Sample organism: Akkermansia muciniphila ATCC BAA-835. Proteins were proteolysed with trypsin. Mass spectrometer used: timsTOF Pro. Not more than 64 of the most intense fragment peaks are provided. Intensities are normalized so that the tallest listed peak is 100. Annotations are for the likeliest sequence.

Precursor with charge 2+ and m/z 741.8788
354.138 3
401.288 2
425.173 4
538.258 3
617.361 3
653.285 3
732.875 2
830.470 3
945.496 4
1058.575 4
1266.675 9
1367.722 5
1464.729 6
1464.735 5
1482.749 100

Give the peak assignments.
| m/z | ion |
|---|---|
| 401.288 | y3 +LIR |
| 617.361 | y5 +TD |
| 830.470 | y7 +NV |
| 945.496 | y8 +D |
| 1058.575 | y9 +L |
| 1266.675 | y11 +HA |
| 1367.722 | y12 +T |
| 354.138 | b3 +DTH |
| 425.173 | b4 +A |
| 538.258 | b5 +L |
| 653.285 | b6 +D |
| 732.875 | parent-H2O++ |
| 1482.749 | parent |

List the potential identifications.
DTHALDNVTDLIR
Confidence: confident

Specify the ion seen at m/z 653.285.
Assignment for m/z 653.285: b6, i.e. the first 6 residues (DTHALD), charge 1+.

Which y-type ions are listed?
y3, y5, y7, y8, y9, y11 and y12.

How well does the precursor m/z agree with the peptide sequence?
The calculated m/z comes out at 741.8810, for an error of -2.9 ppm.

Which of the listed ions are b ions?
b3, b4, b5 and b6.